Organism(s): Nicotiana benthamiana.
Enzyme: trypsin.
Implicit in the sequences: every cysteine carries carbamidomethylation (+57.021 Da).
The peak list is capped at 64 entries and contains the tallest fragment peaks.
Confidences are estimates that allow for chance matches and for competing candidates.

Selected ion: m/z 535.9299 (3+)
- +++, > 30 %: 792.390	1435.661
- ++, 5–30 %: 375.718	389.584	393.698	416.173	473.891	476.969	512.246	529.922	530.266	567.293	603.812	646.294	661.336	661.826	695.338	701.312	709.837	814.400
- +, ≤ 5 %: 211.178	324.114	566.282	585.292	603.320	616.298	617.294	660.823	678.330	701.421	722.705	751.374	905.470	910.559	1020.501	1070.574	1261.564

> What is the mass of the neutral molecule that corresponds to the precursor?
1604.768 Da, found by subtracting 1.00728 from the m/z and multiplying the difference by 3.

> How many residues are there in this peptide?
14 amino acid residues.

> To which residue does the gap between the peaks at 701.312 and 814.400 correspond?
Observed 113.088, residue mass 113.084, matched to leucine or isoleucine (L/I).

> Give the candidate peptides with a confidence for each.
GIDDGKDLPEDYLR
Estimated probability: 0.99
Could also be: none in contention

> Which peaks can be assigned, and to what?
529.922 (precursor-H2O+++), 566.282 (y4), 603.320 (y10++), 660.823 (y11++), 695.338 (y5), 701.312 (b7), 709.837 (y12-NH3++), 792.390 (y6), 814.400 (b8), 905.470 (y7), 1020.501 (y8), 1435.661 (y12)

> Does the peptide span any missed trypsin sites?
1, namely after K6.